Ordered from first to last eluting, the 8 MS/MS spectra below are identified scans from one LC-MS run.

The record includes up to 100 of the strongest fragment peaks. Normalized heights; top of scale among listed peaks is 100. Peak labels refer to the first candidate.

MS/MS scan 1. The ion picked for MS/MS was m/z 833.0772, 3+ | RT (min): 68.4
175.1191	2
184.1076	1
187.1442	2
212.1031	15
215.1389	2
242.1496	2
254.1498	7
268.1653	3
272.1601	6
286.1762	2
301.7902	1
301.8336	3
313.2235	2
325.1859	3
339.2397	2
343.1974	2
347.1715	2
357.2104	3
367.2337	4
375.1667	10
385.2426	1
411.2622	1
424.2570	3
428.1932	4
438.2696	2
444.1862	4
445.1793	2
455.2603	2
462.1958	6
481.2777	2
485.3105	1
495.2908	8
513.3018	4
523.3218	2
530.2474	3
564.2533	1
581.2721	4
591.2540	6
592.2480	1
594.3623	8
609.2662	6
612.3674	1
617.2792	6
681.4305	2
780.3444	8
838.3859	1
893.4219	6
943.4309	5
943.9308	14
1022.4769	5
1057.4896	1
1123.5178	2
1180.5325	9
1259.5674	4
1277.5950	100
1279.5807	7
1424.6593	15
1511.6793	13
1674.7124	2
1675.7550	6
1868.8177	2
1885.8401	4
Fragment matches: 1277.5950 is y11, 1424.6593 is y12, 212.1031 is PN internal, 1511.6793 is y13, 375.1667 is PNY internal, 1180.5325 is y10, 780.3444 is y6, 594.3623 is b7-H2O, 495.2908 is b6-H2O, 254.1498 is b3-H2O, 893.4219 is y7, 272.1601 is b3, 462.1958 is PNYS internal, 617.2792 is y5, 609.2662 is PNYSF internal, 1022.4769 is y8, 943.4309 is y16²⁺, 1259.5674 is y11-H2O, 367.2337 is b4-H2O, 1885.8401 is y16, 513.3018 is b6, 357.2104 is ATLA internal, 530.2474 is y4, 325.1859 is AGVP internal, 268.1653 is ATL-H2O internal, 286.1762 is ATL internal, 215.1389 is TL internal, 343.1974 is TLAG internal, 1868.8177 is y16-NH3, 187.1442 is TL-CO internal, 242.1496 is LAG internal, 1123.5178 is y9, 438.2696 is b5-H2O, 175.1191 is y1, 385.2426 is b4, 485.3105 is a6, 184.1076 is PN-CO internal, 612.3674 is b7
Leading candidate: VATLAGVPNYSFPGTELYSSHMR
How sure: 0.99
Theoretical neutral mass: 2496.2107 Da; Error: -0.4 ppm; Bonds covered: 15 of 22; Organism: Sordaria macrospora; Residues the ladder does not order: V1-T3, A5-G6, P8-Y10, S20-M22

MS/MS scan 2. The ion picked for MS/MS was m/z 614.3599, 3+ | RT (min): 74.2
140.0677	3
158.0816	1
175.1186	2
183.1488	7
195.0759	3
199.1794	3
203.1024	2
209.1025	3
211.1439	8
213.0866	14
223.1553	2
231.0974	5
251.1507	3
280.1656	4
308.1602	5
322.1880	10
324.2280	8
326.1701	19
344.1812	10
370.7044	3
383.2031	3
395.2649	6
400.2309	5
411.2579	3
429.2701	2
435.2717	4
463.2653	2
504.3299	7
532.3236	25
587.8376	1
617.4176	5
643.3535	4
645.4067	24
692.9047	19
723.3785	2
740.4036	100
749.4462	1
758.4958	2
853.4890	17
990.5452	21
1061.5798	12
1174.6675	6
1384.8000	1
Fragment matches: 740.4036 is y7, 532.3236 is PILAH internal, 645.4067 is PILAHI internal, 990.5452 is y9, 692.9047 is y13²⁺, 326.1701 is b3-H2O, 853.4890 is y8, 213.0866 is b2-H2O, 1061.5798 is y10, 344.1812 is b3, 322.1880 is LAH internal, 324.2280 is LIP internal, 211.1439 is IP internal, 183.1488 is IP-CO internal, 1174.6675 is y11, 395.2649 is PILA internal, 400.2309 is y3, 231.0974 is b2, 643.3535 is y6, 435.2717 is ILAH internal, 370.7044 is y7²⁺, 251.1507 is HI internal, 383.2031 is y3-NH3, 209.1025 is AH internal, 223.1553 is HI-CO internal, 175.1186 is y1, 723.3785 is y7-NH3, 203.1024 is a2, 587.8376 is y11²⁺, 1384.8000 is y13, 749.4462 is y14²⁺
Leading candidate: ETLIPILAHIPGSVPQR
How sure: 0.99
Theoretical neutral mass: 1840.0571 Da; Error: +0.4 ppm; Bonds covered: 11 of 16; Organism: Sordaria macrospora; Residues the ladder does not order: E1-T2, P5-I6, G12-V14, P15-Q16

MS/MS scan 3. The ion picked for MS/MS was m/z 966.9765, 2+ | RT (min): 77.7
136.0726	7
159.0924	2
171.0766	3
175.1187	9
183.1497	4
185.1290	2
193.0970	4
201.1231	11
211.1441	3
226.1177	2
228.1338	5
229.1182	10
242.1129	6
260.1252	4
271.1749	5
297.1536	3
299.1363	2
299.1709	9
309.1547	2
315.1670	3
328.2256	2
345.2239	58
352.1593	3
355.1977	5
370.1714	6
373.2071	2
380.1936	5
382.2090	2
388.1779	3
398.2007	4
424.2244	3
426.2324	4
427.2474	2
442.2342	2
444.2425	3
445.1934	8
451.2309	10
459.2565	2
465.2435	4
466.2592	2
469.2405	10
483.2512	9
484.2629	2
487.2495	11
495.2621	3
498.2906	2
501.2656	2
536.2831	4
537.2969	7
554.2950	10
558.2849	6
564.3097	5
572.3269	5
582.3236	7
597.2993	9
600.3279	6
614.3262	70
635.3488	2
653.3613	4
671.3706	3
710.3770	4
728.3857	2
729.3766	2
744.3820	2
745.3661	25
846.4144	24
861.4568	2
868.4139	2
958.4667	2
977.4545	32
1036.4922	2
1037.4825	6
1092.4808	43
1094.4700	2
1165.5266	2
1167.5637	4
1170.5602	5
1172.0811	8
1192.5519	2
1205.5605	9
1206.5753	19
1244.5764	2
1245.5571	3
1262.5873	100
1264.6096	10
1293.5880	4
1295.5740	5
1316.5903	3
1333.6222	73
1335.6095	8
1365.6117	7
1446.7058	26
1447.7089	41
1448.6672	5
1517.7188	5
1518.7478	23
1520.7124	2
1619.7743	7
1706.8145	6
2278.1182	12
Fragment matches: 1262.5873 is y12, 1333.6222 is y13, 614.3262 is y6, 345.2239 is y3, 1092.4808 is y10, 1447.7089 is y14 13C, 977.4545 is y9, 1446.7058 is y14, 745.3661 is y7, 846.4144 is y8, 487.2495 is b6, 201.1231 is LD-CO internal, 229.1182 is LD internal, 469.2405 is b6-H2O, 175.1187 is y1, 1205.5605 is y11, 597.2993 is y6-NH3, 582.3236 is b7-H2O, 600.3279 is b7, 242.1129 is STA-H2O internal, 228.1338 is b3, 271.1749 is y2-NH3, 653.3613 is b8-H2O, 260.1252 is STA internal, 710.3770 is b9-H2O, 398.2007 is b5-H2O, 297.1536 is b4-H2O, 1245.5571 is y12-NH3, 315.1670 is b4, 1316.5903 is y13-NH3, 671.3706 is b8, 459.2565 is a6, 373.2071 is STAL internal, 728.3857 is b9, 1244.5764 is y12-H2O, 958.4667 is p-NH3²⁺, 185.1290 is AL internal
Leading candidate: AGVSTALAGLDMTMPGDGLR
How sure: 0.99
Theoretical neutral mass: 1931.9445 Da; Error: -3.1 ppm; Bonds covered: 13 of 19; Organism: Sordaria macrospora; Residues the ladder does not order: A1-V3, T5-A6, P15-D17, G18-L19

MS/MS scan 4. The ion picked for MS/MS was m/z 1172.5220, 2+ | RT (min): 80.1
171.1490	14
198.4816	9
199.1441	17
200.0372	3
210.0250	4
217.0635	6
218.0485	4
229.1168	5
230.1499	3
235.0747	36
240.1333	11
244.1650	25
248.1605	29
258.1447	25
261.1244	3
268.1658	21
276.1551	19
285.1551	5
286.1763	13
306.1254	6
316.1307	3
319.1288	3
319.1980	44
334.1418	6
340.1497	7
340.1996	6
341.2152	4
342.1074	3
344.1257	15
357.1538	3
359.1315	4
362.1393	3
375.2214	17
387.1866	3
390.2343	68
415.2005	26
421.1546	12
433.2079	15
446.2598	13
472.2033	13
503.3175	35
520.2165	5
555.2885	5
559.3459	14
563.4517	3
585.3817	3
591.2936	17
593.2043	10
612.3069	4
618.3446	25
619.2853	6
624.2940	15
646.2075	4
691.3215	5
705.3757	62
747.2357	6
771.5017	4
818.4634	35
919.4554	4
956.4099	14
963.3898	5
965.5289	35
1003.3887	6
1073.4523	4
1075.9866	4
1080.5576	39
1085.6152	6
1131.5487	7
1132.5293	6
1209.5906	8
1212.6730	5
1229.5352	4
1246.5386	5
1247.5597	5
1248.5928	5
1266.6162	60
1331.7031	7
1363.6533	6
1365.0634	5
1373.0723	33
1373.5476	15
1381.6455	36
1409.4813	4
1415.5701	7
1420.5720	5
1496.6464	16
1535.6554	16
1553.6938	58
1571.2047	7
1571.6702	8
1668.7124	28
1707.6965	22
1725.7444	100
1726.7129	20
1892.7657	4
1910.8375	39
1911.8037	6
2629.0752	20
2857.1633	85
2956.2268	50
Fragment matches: 1725.7444 is y17, 390.2343 is y4, 705.3757 is y7, 1266.6162 is y12, 1553.6938 is y15, 319.1980 is y3, 1080.5576 is y10, 235.0747 is SM[Oxidation] internal, 1381.6455 is y13, 818.4634 is y8, 503.3175 is y5, 965.5289 is y9, 248.1605 is y2, 1668.7124 is y16, 415.2005 is b4-H2O, 618.3446 is y6, 268.1658 is b3-H2O, 1726.7129 is b16, 199.1441 is b2, 591.2936 is a5, 1496.6464 is y14, 433.2079 is b4, 956.4099 is y18²⁺, 171.1490 is a2, 286.1763 is b3, 421.1546 is SM[Oxidation]W internal, 1209.5906 is y11, 619.2853 is b5, 217.0635 is SM[Oxidation]-H2O internal, 334.1418 is VSM[Oxidation] internal, 1363.6533 is y13-H2O, 1911.8037 is y18, 1248.5928 is y12-H2O, 555.2885 is b5-CH4SO, 691.3215 is y13²⁺, 963.3898 is b9, 229.1168 is DI internal, 359.1315 is WGD internal, 1073.4523 is y20²⁺, 387.1866 is SDIA internal, 230.1499 is y2-H2O, 316.1307 is VSM[Oxidation]-H2O internal
Leading candidate: VVSM[Oxidation]WGDGDDGEDFLSDIAATK
How sure: 0.99
Theoretical neutral mass: 2343.0213 Da; Error: +3.5 ppm; Bonds covered: 19 of 21; Organism: Sordaria macrospora; Residues the ladder does not order: T21-K22

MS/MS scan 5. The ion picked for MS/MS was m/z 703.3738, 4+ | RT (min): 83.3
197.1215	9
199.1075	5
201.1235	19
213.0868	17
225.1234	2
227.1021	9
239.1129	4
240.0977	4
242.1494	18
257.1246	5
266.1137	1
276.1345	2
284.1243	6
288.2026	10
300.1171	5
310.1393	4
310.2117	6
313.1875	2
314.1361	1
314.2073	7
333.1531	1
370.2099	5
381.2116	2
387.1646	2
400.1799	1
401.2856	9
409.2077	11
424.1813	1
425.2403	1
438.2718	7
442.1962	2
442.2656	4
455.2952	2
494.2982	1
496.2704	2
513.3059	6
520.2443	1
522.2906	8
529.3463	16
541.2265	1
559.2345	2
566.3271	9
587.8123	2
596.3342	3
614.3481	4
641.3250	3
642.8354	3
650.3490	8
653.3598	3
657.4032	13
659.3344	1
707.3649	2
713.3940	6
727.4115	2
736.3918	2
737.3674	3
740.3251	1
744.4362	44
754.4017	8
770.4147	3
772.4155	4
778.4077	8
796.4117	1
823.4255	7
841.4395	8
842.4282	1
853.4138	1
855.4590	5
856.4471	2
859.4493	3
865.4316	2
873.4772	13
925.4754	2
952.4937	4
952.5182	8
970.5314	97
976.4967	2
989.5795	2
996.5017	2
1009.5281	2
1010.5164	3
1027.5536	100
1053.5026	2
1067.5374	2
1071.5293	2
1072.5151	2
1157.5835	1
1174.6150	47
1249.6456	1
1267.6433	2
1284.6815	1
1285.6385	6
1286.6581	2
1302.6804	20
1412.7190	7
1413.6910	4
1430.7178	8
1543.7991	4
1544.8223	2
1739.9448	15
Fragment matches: 1027.5536 is y9, 970.5314 is y8, 1174.6150 is y10, 744.4362 is y6, 1302.6804 is y11, 201.1235 is b2, 242.1494 is LQ internal, 213.0868 is PD internal, 529.3463 is y4, 1739.9448 is y15, 657.4032 is y5, 873.4772 is y7, 409.2077 is PDPV internal, 288.2026 is y2, 401.2856 is y3, 566.3271 is PVLQQ internal, 227.1021 is PE internal, 754.4017 is b8-H2O, 650.3490 is PDPVLQ internal, 1430.7178 is y12, 841.4395 is b9-H2O, 952.5182 is y8-H2O, 522.2906 is PDPVL internal, 438.2718 is PVLQ internal, 314.2073 is b3, 1412.7190 is y12-H2O, 310.2117 is PVL internal, 1285.6385 is y11-NH3, 713.3940 is PVLQQF internal, 284.1243 is GPE internal, 513.3059 is b5, 257.1246 is QQ internal, 370.2099 is LQQ internal, 855.4590 is y7-H2O, 300.1171 is SPD internal, 199.1075 is PE-CO internal, 310.1393 is PDP internal, 614.3481 is b6, 772.4155 is b8, 1543.7991 is y13, 442.2656 is b4, 1413.6910 is y12-NH3, 642.8354 is y11-H2O²⁺, 596.3342 is b6-H2O, 859.4493 is b9, 1010.5164 is y9-NH3, 653.3598 is b7-H2O, 276.1345 is QF internal, 1071.5293 is b11, 727.4115 is y6-NH3, 707.3649 is y12-NH3²⁺, 1267.6433 is b13, 856.4471 is y7-NH3, 587.8123 is y10²⁺, 496.2704 is b5-NH3, 1009.5281 is y9-H2O, 313.1875 is LQA internal, 1157.5835 is y10-NH3, 842.4282 is b9-NH3, 1249.6456 is b13-H2O, 333.1531 is QFG internal, 314.1361 is PES internal, 1284.6815 is y11-H2O, 425.2403 is b4-NH3, 266.1137 is GPE-H2O internal
Leading candidate: SLLQATGTSPDPVLQQFGPESQQLIR
How sure: 0.99
Theoretical neutral mass: 2809.4610 Da; Error: +1.8 ppm; Bonds covered: 20 of 25; Organism: Sordaria macrospora; Residues the ladder does not order: S1-L2, G7-T8, P10-D11, P12-V13, I25-R26

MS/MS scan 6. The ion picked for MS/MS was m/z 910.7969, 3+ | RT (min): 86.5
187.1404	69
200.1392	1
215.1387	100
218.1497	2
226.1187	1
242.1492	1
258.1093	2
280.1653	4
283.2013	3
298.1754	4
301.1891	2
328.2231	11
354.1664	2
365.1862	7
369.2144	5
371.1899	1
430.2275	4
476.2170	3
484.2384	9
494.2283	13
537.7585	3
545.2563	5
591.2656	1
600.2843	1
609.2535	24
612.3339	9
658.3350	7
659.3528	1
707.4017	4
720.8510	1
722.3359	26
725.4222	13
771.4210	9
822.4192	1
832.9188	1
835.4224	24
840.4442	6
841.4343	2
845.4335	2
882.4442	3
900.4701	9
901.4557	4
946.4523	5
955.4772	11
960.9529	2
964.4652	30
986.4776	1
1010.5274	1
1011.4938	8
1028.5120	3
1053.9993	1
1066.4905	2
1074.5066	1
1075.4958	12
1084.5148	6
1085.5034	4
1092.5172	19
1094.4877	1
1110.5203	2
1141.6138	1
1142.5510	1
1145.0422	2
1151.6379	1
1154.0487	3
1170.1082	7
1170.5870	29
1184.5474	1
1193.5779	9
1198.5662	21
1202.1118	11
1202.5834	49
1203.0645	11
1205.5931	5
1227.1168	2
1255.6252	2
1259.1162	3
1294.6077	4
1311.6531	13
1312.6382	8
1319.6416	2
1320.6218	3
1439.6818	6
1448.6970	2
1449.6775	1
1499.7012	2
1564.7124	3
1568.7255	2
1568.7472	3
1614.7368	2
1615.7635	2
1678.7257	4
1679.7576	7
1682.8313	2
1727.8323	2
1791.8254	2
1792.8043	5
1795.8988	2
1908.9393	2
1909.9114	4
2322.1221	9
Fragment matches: 215.1387 is b2, 187.1404 is a2, 964.4652 is y8, 722.3359 is y6, 609.2535 is y5, 835.4224 is y7, 1092.5172 is y9, 494.2283 is y4, 1075.4958 is y9-NH3, 328.2231 is b3, 612.3339 is PSLADK internal, 484.2384 is PSLAD internal, 900.4701 is y8-CH4SO, 771.4210 is y7-CH4SO, 1193.5779 is y21-NH3²⁺, 658.3350 is y6-CH4SO, 365.1862 is y3, 1205.5931 is y10, 946.4523 is y8-H2O, 545.2563 is y5-CH4SO, 369.2144 is PSLA internal, 298.1754 is IPS internal, 430.2275 is y4-CH4SO, 1678.7257 is y14, 280.1653 is IPS-H2O internal, 476.2170 is y4-H2O, 537.7585 is y9-H2O²⁺, 218.1497 is y2, 1727.8323 is y15-CH4SO, 258.1093 is QE internal, 1614.7368 is y14-CH4SO, 1448.6970 is y12, 1319.6416 is y11, 1791.8254 is y15, 1145.0422 is y20-NH3²⁺, 301.1891 is y3-CH4SO, 242.1492 is LQ internal, 1141.6138 is y10-CH4SO, 200.1392 is y2-H2O, 371.1899 is LQE internal, 1074.5066 is y9-H2O
Leading candidate: TLIPSLADKIDDENLQELLDEM[Oxidation]AK
How sure: 0.99
Theoretical neutral mass: 2729.3681 Da; Error: +0.3 ppm; Bonds covered: 15 of 23; Organism: Sordaria macrospora; Residues the ladder does not order: T1-L2, P4-K9, A23-K24

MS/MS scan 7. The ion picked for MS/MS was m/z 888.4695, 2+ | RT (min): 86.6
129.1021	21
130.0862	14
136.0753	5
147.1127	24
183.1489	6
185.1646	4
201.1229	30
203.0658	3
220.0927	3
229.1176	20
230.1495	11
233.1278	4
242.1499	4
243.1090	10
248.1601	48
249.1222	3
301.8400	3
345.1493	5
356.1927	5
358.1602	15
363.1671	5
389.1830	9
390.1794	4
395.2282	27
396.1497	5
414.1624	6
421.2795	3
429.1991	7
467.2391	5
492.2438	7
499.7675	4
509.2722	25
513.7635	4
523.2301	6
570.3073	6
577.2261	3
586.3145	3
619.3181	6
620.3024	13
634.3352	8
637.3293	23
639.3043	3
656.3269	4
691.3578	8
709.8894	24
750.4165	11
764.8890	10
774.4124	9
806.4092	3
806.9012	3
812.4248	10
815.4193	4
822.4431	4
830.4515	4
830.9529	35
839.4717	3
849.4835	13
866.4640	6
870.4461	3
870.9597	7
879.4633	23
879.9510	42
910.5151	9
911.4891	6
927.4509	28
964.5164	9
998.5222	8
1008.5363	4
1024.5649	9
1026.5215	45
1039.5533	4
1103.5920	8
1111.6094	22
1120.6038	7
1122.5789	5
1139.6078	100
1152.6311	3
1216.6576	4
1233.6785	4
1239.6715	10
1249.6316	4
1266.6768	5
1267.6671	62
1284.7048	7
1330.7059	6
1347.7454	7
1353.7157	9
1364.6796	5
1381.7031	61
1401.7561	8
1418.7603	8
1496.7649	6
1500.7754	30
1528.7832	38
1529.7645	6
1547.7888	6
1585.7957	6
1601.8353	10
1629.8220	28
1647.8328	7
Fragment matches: 1139.6078 is b10, 1267.6671 is b11, 1381.7031 is b12, 248.1601 is y2, 1026.5215 is b9, 879.9510 is p-NH3²⁺, 1528.7832 is b13, 830.9529 is y14²⁺, 1500.7754 is a13, 201.1229 is a2, 927.4509 is b8, 1629.8220 is b14, 395.2282 is y3, 509.2722 is y4, 147.1127 is y1, 709.8894 is y12²⁺, 879.4633 is p-H2O²⁺, 637.3293 is y5, 1111.6094 is a10, 129.1021 is y1-H2O, 229.1176 is b2, 358.1602 is b3, 130.0862 is y1-NH3, 849.4835 is y7, 620.3024 is y5-NH3, 230.1495 is y2-H2O, 750.4165 is y6, 1239.6715 is a11, 812.4248 is b7, 243.1090 is QN internal, 764.8890 is b13²⁺, 1601.8353 is a14, 774.4124 is y13²⁺, 964.5164 is y8, 1353.7157 is a12, 1103.5920 is y9-NH3, 998.5222 is a9, 1401.7561 is y12-NH3, 1418.7603 is y12, 691.3578 is b12²⁺, 634.3352 is b11²⁺, 492.2438 is y4-NH3, 429.1991 is b4, 1347.7454 is y11, 1120.6038 is y9, 570.3073 is b10²⁺, 619.3181 is y5-H2O, 1330.7059 is y11-NH3, 1364.6796 is b12-NH3, 363.1671 is NFT internal, 1122.5789 is b10-NH3, 356.1927 is IQN internal, 1216.6576 is y10-NH3, 815.4193 is b14²⁺, 656.3269 is b6, 242.1499 is IQ internal, 390.1794 is QNF internal, 513.7635 is b9²⁺, 822.4431 is y14-NH3²⁺, 806.9012 is b14-NH3²⁺, 249.1222 is FT internal, 639.3043 is b6-NH3, 806.4092 is b14-H2O²⁺
Leading candidate: DLEANLRDVIQNFTK
How sure: 0.99
Theoretical neutral mass: 1774.9214 Da; Error: +1.7 ppm; Bonds covered: 13 of 14; Organism: Sordaria macrospora; Residues the ladder does not order: N5-L6

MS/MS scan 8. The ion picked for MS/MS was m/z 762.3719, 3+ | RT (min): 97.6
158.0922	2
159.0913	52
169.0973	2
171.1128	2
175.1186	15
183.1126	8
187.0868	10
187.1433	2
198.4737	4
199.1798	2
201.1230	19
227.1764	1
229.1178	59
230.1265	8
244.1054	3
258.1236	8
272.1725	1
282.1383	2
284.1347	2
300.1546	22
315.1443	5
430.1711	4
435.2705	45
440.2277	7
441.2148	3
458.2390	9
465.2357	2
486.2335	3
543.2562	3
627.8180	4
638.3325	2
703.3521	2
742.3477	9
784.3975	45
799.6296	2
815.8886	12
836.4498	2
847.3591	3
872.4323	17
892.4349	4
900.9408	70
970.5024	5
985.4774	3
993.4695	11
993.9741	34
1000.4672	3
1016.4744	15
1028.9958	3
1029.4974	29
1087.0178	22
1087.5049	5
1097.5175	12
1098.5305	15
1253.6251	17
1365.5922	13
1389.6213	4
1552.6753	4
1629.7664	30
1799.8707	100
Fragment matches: 1799.8707 is y15, 229.1178 is b2, 159.0913 is W immonium, 435.2705 is y3, 784.3975 is y6, 1629.7664 is y13, 300.1546 is b3, 201.1230 is a2, 1253.6251 is y10, 175.1186 is y1, 1098.5305 is y9 13C, 815.8886 is b14-H2O²⁺, 1097.5175 is y9, 993.4695 is y16²⁺, 742.3477 is b13-H2O²⁺, 458.2390 is a4, 258.1236 is AW internal, 230.1265 is AW-CO internal, 315.1443 is AWG internal, 430.1711 is DAWG internal, 486.2335 is b4, 244.1054 is WG internal, 1028.9958 is y17²⁺, 1000.4672 is y8, 543.2562 is b5, 441.2148 is y7-H2O²⁺, 638.3325 is b6-H2O, 171.1128 is GL internal, 158.0922 is y1-NH3
Leading candidate: LDAWGLFNDRPTDFSDLFR
How sure: 0.99
Theoretical neutral mass: 2284.0913 Da; Error: +1.1 ppm; Bonds covered: 11 of 18; Organism: Sordaria macrospora; Residues the ladder does not order: L1-D2, F7-D9, T12-D13, F14-D16, L17-F18

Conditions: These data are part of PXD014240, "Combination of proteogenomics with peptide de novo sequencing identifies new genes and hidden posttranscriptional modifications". The sample under study is from Sordaria macrospora. Sample details: strain: R19027 (wild type); genotype: wild type; genome: PRJNA391581; material: mycelium; time: 7 days; medium: BMM liquid medium; method: trypsin digestion, pH 8. The proteins had been digested by trypsin.